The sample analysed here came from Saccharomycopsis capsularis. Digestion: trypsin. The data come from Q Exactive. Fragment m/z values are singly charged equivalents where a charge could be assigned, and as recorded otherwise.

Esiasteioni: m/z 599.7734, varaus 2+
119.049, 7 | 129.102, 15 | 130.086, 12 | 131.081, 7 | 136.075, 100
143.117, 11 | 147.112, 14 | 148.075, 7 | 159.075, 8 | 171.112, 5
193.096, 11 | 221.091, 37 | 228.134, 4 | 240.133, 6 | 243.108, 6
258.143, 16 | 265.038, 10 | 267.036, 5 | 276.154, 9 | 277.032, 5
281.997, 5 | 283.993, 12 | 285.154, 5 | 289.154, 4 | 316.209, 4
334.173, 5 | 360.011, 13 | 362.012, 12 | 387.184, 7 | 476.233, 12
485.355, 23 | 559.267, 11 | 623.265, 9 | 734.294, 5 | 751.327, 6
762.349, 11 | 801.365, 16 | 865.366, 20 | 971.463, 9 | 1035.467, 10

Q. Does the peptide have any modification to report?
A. Yes, it bears oxidation on M6.

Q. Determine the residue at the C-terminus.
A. Residue: lysine (K).

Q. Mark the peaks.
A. y(1) +K 147.112 | y(2) +E 276.154 | y(4) +AE 476.233 | y(5) +M[+15.9949] 623.265 | y(6) +Q 751.327 | y(7) +N 865.366 | y(9) +GL 1035.467 | b(2) +YG 221.091 | b(3) +L 334.173 | y(1)-H2O 129.102 | y(1)-NH3 130.086 | y(2)-H2O 258.143 | y(3)-H2O 387.184 | y(5)-CH4SO 559.267 | y(6)-NH3 734.294 | y(7)-CH4SO 801.365 | a(2) 193.096 | internal GL-CO 143.117 | internal GL 171.112 | internal LN 228.134 | internal NQ 243.108 | internal GLN 285.154 | Imm-Y 136.075

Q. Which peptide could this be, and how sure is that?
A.
* YGLNQM[+15.9949]AEEK (prob. 99%)